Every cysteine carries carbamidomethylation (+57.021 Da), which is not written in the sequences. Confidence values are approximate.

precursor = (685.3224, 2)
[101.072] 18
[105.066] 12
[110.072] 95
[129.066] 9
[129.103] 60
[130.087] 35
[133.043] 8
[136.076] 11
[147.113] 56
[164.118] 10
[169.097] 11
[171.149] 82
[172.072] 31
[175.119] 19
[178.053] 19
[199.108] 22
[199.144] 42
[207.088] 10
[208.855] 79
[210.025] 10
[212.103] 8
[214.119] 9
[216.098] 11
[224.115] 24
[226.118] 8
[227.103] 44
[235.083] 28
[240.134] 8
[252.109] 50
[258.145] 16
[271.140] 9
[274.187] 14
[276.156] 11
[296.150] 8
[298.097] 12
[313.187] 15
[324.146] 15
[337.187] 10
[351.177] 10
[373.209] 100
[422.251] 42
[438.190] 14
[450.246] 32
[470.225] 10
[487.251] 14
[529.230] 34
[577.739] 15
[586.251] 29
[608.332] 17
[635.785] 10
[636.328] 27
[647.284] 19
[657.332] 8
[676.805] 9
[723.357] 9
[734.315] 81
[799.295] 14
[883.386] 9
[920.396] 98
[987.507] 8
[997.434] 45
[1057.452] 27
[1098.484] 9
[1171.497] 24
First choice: VVNHWSCNPEK [0.99]
Modified residues: only the fixed ones | Calculated monoisotopic mass: 1368.6245 Da | Precursor error: +4.2 ppm | Bond coverage: 10 of 10 | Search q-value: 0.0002 | Observed mass: 1368.630 Da
Annotation:
[101.072] 18 (n/a)
[105.066] 12 (n/a)
[110.072] 95 (imm. H)
[129.066] 9 (n/a)
[129.103] 60 (y1-18)
[130.087] 35 (y1-17)
[133.043] 8 (imm. C(cam))
[136.076] 11 (n/a)
[147.113] 56 (y1)
[164.118] 10 (n/a)
[169.097] 11 (n/a)
[171.149] 82 (a2)
[172.072] 31 (n/a)
[175.119] 19 (n/a)
[178.053] 19 (n/a)
[199.108] 22 (int PE-28)
[199.144] 42 (b2)
[207.088] 10 (n/a)
[208.855] 79 (n/a)
[210.025] 10 (n/a)
[212.103] 8 (int NP)
[214.119] 9 (int VN)
[216.098] 11 (n/a)
[224.115] 24 (int NH-28)
[226.118] 8 (n/a)
[227.103] 44 (int PE)
[235.083] 28 (n/a)
[240.134] 8 (n/a)
[252.109] 50 (int NH)
[258.145] 16 (y2-18)
[271.140] 9 (n/a)
[274.187] 14 (n/a)
[276.156] 11 (y2)
[296.150] 8 (n/a)
[298.097] 12 (n/a)
[313.187] 15 (b3)
[324.146] 15 (y5^2)
[337.187] 10 (n/a)
[351.177] 10 (int VNH)
[373.209] 100 (y3)
[422.251] 42 (a4)
[438.190] 14 (int NHW)
[450.246] 32 (b4)
[470.225] 10 (y4-17)
[487.251] 14 (y4)
[529.230] 34 (y8^2)
[577.739] 15 (y9-17^2)
[586.251] 29 (y9^2)
[608.332] 17 (a5)
[635.785] 10 (y10^2)
[636.328] 27 (b5)
[647.284] 19 (y5)
[657.332] 8 (n/a)
[676.805] 9 (p-17^2)
[723.357] 9 (b6)
[734.315] 81 (y6)
[799.295] 14 (n/a)
[883.386] 9 (b7)
[920.396] 98 (y7)
[987.507] 8 (n/a)
[997.434] 45 (b8)
[1057.452] 27 (y8)
[1098.484] 9 (n/a)
[1171.497] 24 (y9)

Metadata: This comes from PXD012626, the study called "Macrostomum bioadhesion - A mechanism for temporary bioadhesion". The sample analysed here came from Macrostomum lignano. Recorded for this sample: strain: DV1; material: tail tissue; extract: deglycosylated. The protease used was trypsin. Acquisition: HCD on Q Exactive.